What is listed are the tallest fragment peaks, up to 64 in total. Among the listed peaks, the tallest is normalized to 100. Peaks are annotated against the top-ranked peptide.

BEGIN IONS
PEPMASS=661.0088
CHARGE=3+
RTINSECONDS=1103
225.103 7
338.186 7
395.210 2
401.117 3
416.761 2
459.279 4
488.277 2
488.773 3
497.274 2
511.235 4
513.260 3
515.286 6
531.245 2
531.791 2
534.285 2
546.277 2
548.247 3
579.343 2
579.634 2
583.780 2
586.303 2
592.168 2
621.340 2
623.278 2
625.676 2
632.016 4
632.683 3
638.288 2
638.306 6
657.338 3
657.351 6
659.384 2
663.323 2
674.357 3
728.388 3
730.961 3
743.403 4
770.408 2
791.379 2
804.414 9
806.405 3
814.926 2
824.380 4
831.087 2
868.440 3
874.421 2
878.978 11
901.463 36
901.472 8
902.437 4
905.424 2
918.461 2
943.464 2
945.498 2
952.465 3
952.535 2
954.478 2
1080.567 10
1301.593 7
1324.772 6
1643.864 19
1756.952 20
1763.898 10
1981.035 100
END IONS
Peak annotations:
  586.303 y6
  657.338 y7
  804.414 y8
  901.463 y9
  515.286 y10^2+
  579.343 y11^2+
  1643.864 y15
  1756.952 y16
  878.978 y16^2+
  225.103 b2
  338.186 b3
  395.210 b4
  638.288 b6
  824.380 b7
  952.465 b8
  1080.567 b9
  770.408 b14^2+
  1763.898 b16
  728.388 y13-NH3^2+
  531.791 b9-H2O^2+
  1981.035 p
Top hit: SHLGNEWKKPFAGSSHAK
Reliability: 99%
Theoretical neutral mass: 1979.9966 Da
Mass error: +4.0 ppm
Protein match: Small ribosomal subunit protein uS12y (RPS23B, P49201)
Species: Arabidopsis thaliana

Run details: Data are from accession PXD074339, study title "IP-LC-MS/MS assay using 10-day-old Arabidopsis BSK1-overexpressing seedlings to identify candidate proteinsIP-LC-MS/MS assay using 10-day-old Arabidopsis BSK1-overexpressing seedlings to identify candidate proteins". Sample from Arabidopsis thaliana. Sample conditions: material: seedlings; time: 10 days; extract: anti-GFP immunoprecipitation. The digest was prepared with trypsin. Note that the data were acquired on timsTOF Pro with CID fragmentation.